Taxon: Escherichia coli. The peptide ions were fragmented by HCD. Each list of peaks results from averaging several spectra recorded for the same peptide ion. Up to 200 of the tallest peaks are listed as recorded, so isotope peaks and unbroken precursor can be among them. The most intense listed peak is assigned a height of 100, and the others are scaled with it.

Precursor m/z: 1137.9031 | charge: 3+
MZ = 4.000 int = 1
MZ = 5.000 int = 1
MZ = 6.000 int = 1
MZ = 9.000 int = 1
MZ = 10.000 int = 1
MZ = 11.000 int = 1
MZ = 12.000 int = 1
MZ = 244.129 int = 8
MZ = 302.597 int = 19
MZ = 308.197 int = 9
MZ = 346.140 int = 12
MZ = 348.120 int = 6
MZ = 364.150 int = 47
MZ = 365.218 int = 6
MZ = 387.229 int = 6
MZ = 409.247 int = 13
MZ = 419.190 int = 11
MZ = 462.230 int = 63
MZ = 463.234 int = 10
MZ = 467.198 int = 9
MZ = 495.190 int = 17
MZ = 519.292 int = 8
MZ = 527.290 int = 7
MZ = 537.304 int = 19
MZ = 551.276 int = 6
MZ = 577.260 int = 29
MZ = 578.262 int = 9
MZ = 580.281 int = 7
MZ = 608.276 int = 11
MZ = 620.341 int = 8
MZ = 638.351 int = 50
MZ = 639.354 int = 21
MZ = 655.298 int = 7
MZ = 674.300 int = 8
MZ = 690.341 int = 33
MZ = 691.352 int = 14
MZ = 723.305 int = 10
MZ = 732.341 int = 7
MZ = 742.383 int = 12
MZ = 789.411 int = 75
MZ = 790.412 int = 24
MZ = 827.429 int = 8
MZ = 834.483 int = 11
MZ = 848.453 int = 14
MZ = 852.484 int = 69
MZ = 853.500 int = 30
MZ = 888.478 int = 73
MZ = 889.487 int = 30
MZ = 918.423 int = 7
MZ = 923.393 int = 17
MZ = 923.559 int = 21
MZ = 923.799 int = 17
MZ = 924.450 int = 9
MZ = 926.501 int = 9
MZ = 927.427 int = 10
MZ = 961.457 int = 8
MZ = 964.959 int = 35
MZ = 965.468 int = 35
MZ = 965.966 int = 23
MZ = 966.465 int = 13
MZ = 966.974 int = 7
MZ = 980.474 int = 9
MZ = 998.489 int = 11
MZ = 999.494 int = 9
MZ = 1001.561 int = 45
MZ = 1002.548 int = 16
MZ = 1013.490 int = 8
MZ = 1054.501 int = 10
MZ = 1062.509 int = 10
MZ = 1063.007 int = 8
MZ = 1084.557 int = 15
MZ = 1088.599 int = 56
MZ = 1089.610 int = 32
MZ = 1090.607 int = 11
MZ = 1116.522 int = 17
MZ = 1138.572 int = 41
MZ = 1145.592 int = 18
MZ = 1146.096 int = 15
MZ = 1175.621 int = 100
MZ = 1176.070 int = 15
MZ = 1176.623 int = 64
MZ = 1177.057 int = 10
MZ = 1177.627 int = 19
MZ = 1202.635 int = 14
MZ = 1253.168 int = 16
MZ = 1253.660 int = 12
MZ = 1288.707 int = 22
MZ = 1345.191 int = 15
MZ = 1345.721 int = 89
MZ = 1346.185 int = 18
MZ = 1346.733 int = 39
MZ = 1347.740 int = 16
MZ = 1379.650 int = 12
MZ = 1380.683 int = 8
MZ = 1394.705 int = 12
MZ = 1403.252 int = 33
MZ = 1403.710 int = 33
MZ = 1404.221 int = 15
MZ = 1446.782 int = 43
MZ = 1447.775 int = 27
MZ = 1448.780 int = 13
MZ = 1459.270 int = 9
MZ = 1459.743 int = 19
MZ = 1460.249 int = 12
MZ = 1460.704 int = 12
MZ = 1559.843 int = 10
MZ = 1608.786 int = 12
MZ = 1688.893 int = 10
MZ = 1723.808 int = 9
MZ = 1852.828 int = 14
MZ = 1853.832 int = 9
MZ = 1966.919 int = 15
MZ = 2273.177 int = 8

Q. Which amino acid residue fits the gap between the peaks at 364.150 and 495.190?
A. With a residue mass of 131.040, methionine (M) matches the gap of 131.040.

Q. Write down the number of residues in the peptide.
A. The peptide is 31 residues long.

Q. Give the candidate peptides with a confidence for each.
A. FTDMIDGQTITRQTDELTGLSSLVVLDSAER
Conf.: 99%

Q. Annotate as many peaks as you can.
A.
y4 462.230
y5 577.260
y6 690.341
y7 789.411
y8 888.478
y9 1001.561
y10 1088.599
y11 1175.621
y12 1288.707
y13 1345.721
y14 1446.782
y15 1559.843
y16 1688.893
y21++ 1145.592
y25++ 1345.191
y27++ 1459.270
b3 364.150
b4 495.190
b5 608.276
b6 723.305
b12 1379.650
b14 1608.786
b15 1723.808
b16 1852.828
b19++ 1062.509
y21-NH3 2273.177
b3-H2O 346.140
b16-NH3++ 918.423
a4 467.198
a5 580.281
int(TDM) 348.120
int(SSLV) 387.229
y4 isotope 463.234
y5 isotope 578.262
y6 isotope 691.352
y7 isotope 790.412
y8 isotope 889.487
y9 isotope 1002.548
b19++ isotope 1063.007
y10 isotope 1089.610
y10 2nd isotope 1090.607
y21++ isotope 1146.096
y11 isotope 1176.623
y11 2nd isotope 1177.627
y13 isotope 1346.733
y13 2nd isotope 1347.740
y14 isotope 1447.775
y14 2nd isotope 1448.780
b16 isotope 1853.832

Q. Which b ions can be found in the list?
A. b3, b4, b5, b6, b12, b14, b15, b16 and b19.

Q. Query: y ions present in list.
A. y4, y5, y6, y7, y8, y9, y10, y11, y12, y13, y14, y15, y16, y21, y25 and y27.